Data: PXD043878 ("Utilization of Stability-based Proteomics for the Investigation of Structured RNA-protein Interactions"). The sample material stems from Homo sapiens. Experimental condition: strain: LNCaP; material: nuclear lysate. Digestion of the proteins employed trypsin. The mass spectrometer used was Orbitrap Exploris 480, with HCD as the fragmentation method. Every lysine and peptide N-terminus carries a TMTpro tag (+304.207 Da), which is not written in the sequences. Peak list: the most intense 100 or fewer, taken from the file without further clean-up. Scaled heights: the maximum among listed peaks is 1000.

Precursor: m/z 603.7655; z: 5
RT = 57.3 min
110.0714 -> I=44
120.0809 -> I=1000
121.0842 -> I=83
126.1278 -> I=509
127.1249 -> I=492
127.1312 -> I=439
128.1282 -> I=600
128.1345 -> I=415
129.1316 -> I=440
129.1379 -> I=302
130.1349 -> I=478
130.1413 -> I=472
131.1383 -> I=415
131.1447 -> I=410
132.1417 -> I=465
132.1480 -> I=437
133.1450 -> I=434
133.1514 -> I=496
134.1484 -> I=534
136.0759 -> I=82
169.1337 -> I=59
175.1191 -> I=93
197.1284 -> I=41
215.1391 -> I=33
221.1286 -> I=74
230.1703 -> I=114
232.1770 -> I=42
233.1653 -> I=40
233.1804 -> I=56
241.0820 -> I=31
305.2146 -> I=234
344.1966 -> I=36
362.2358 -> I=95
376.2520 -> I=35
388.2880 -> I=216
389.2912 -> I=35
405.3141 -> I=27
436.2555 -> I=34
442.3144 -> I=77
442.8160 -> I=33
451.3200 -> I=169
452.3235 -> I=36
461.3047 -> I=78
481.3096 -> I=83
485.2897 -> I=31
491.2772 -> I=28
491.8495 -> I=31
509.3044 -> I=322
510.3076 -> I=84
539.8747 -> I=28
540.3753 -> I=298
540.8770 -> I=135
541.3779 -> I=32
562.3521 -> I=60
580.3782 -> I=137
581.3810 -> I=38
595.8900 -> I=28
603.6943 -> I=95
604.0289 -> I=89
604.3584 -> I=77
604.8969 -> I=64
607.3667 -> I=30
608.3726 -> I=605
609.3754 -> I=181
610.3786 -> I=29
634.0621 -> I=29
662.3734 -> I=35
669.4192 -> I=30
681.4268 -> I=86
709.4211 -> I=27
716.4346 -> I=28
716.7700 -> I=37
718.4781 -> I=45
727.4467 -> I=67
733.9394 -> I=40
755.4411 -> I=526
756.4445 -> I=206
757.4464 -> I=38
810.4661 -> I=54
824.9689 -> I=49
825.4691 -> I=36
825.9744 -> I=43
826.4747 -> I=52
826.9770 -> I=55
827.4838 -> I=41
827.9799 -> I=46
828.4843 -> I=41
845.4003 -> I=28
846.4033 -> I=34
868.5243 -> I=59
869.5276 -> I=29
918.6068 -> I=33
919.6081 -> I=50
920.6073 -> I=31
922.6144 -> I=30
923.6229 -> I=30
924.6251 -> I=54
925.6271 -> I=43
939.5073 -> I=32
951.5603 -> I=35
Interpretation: GFVFITFKEEEPVKK, firm, 99%
Modifications: only the fixed ones; Molecular formula: C119[13C]28H232N22[15N]8O35; Precursor mass error: -2.9 ppm; Explained intensity: 84%; Protein: Heterogeneous nuclear ribonucleoprotein A/B (HNRNPAB, Q99729); Location: 196-210; Precursor neutral mass: 3013.791 Da; Residues whose order the peaks leave open: T6-K8
Peak assignments: 120.0809 imm F | 121.0842 imm F isotope | 126.1278 tag reporter | 127.1249 tag reporter | 127.1312 tag reporter | 128.1282 tag reporter | 128.1345 tag reporter | 129.1316 tag reporter | 129.1379 tag reporter | 130.1349 tag reporter | 130.1413 tag reporter | 131.1383 tag reporter | 131.1447 tag reporter | 132.1417 tag reporter | 132.1480 tag reporter | 133.1450 tag reporter | 133.1514 tag reporter | 134.1484 tag reporter | 169.1337 internal-PV-CO | 197.1284 internal-PV | 215.1391 internal-IT | 305.2146 tag ion | 362.2358 b1 | 442.3144 y2 2+ | 442.8160 y2 2+ isotope | 451.3200 y1 | 452.3235 y1 isotope | 481.3096 a2 | 491.8495 y3 2+ | 509.3044 b2 | 510.3076 b2 isotope | 540.3753 y4 2+ | 540.8770 y4 2+ isotope | 541.3779 y4 2+ 2nd isotope | 562.3521 internal-KE | 580.3782 a3 | 581.3810 a3 isotope | 595.8900 y5-H2O 2+ | 608.3726 b3 | 609.3754 b3 isotope | 610.3786 b3 2nd isotope | 669.4192 y6 2+ | 681.4268 internal-TFK | 709.4211 internal-FKE | 716.4346 y10 3+ | 716.7700 y10 3+ isotope | 727.4467 a4 | 733.9394 y7 2+ | 755.4411 b4 | 756.4445 b4 isotope | 757.4464 b4 2nd isotope | 810.4661 internal-TFKE | 868.5243 b5 | 869.5276 b5 isotope | 951.5603 b6-H2O